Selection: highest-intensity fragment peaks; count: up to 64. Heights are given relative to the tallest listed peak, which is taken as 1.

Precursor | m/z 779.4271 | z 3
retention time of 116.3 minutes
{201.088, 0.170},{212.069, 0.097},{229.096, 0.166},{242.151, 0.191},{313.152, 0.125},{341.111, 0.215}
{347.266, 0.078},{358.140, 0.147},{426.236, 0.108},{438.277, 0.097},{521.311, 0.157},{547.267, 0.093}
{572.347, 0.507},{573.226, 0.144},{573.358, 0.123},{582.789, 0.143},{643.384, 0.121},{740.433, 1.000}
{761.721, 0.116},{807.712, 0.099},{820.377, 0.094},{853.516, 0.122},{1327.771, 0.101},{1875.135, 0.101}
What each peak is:
ion	m/z
y5	572.347
y6	643.384
y7	740.433
y8	853.516
b2	229.096
b3	358.140
b5	573.226
b2-NH3	212.069
b3-NH3	341.111
SQP internal	313.152
SQPL internal	426.236
QPLV internal	438.277
Rank 1: (cam)-NGESQPLVQTAVTTIPAPTNLK
How sure: 0.40
Alternatives: n/a
Observed mass: 2335.259 Da

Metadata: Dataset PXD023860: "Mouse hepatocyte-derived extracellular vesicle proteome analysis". The biological material was derived from Mus musculus. Experimental condition: strain: AML12; material: extracellular vesicles from hepatocyte conditioned medium; genotype: wild type; medium: serum-free medium; time: 48 h conditioning; extract: ultracentrifugation EV pellet. Protein cleavage by trypsin. Measurements were performed with Q Exactive as the instrument.